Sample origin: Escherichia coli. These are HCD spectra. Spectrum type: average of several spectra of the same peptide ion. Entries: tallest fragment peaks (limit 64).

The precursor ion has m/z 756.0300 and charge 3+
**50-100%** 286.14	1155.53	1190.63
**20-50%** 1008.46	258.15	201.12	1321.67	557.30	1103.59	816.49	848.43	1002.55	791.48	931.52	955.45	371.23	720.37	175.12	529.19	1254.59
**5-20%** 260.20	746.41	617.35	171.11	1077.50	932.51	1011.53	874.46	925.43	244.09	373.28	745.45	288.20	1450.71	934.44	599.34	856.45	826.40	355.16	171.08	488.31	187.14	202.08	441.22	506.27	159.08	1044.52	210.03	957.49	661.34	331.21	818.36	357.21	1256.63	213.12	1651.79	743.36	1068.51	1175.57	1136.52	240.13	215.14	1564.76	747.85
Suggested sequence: IGDIS(fo)TSNEMSTADAKEDLIK
Confidence: likely
Also possible: IGDIST(fo)SNEMSTADAKEDLIK [long shot]
The site of the modification is ambiguous.
What each peak is (best match): 286.14 is b3 | 1190.63 is y11 | 258.15 is a3 | 1321.67 is y12 | 1103.59 is y10 | 816.49 is y7 | 1002.55 is y9 | 931.52 is y8 | 260.20 is y2 | 617.35 is y5 | 171.11 is b2 | 932.51 is y8 13C | 925.43 is y17-18^2 | 244.09 is int. NE | 373.28 is y3 | 745.45 is y6 | 1450.71 is y13 | 934.44 is y17^2 | 599.34 is y5-18 | 826.40 is y15^2 | 488.31 is y4 | 187.14 is y3^2 | 202.08 is int. SN | 661.34 is y12^2 | 1651.79 is y15 | 1564.76 is y14